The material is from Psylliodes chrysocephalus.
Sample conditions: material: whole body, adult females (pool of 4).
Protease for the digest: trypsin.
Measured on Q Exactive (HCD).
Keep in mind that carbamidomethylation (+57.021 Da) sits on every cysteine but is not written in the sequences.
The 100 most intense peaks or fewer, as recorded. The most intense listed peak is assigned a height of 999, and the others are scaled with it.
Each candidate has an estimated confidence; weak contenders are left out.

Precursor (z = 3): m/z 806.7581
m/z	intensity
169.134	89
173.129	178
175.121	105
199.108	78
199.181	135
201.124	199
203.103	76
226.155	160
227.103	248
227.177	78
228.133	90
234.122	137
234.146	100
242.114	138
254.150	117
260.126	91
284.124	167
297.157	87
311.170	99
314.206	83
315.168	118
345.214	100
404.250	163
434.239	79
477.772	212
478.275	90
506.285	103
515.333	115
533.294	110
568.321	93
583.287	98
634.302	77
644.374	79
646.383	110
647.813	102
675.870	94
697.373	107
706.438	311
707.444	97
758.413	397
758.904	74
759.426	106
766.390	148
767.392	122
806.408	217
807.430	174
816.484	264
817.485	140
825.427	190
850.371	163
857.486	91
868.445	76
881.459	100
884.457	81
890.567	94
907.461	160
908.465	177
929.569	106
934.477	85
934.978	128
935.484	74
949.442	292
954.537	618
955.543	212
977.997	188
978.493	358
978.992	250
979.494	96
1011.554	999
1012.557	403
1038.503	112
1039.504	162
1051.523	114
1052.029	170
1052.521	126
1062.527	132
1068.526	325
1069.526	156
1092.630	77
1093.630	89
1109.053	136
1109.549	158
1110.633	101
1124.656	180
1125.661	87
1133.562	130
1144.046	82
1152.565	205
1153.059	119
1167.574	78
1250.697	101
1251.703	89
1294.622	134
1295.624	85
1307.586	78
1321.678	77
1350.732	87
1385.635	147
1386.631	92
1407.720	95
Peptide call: LGHFLEQWGPEIGPVNEVQIR (prob. 99%)
Chemical formula: C111H168N30O31
Monoisotopic mass: 2417.2492 Da
Precursor error: +1.4 ppm
Share of listed intensity explained: 38%
Order not shown by the fragments: L1-L5, W8-G9, V18-I20
Peak labels:
* 175.121 = y(1)
* 254.150 = int. GPV
* 284.124 = int. GPE
* 311.170 = int. PVN
* 477.772 = y(8)^2
* 478.275 = y(8)^2 13C
* 506.285 = y(9)^2
* 515.333 = y(4)
* 568.321 = b(5)
* 583.287 = b(10)^2
* 644.374 = y(5)
* 647.813 = b(11)^2
* 675.870 = y(12)^2
* 697.373 = b(6)
* 758.413 = y(6)
* 825.427 = b(7)
* 857.486 = y(7)
* 954.537 = y(8)
* 955.543 = y(8) 13C
* 1011.554 = y(9)
* 1012.557 = y(9) 13C
* 1068.526 = b(9)
* 1069.526 = b(9) 13C
* 1124.656 = y(10)
* 1125.661 = y(10) 13C
* 1294.622 = b(11)
* 1295.624 = b(11) 13C
* 1350.732 = y(12)
* 1407.720 = b(12)